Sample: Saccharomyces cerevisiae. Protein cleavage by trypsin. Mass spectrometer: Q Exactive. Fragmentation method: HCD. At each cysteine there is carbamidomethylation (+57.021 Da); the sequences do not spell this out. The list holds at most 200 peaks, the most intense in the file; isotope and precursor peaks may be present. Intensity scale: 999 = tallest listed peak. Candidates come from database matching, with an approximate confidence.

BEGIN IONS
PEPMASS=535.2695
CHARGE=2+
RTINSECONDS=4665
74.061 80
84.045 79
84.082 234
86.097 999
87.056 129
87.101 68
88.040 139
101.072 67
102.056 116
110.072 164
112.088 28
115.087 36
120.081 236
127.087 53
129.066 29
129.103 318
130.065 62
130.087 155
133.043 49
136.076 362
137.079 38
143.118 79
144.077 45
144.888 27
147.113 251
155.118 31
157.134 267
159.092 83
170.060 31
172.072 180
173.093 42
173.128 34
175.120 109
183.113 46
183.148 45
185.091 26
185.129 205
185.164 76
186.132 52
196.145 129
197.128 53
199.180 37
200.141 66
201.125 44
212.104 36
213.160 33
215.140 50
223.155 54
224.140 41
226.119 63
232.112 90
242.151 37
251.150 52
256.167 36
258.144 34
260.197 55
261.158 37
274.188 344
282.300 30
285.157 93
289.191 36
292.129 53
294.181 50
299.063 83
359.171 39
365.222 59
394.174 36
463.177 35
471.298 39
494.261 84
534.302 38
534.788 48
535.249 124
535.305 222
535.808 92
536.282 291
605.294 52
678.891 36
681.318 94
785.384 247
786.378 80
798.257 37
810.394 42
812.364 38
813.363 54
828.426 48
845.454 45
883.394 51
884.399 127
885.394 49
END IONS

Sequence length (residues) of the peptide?
It has 9 residues.

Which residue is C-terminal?
That is lysine (K).

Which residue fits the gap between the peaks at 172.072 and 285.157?
The distance between the peaks is 113.085, which fits the residue mass of leucine or isoleucine (L/I), 113.084.

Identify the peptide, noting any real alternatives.
NGLYQEAFK
Est. probability: 99%

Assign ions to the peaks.
ion	m/z
immonium E-H2O	84.045
immonium K-NH3	84.082
immonium L/I	86.097
a1	87.056
immonium L/I isotope	87.101
immonium Q	101.072
immonium E	102.056
immonium F	120.081
y1-H2O	129.103
y1-NH3	130.087
immonium Y	136.076
immonium Y isotope	137.079
a2	144.077
y1	147.113
b2	172.072
b3	285.157
y2	294.181
y3	365.222
y4	494.261
y5-NH3	605.294
y6	785.384

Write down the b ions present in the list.
b2 and b3.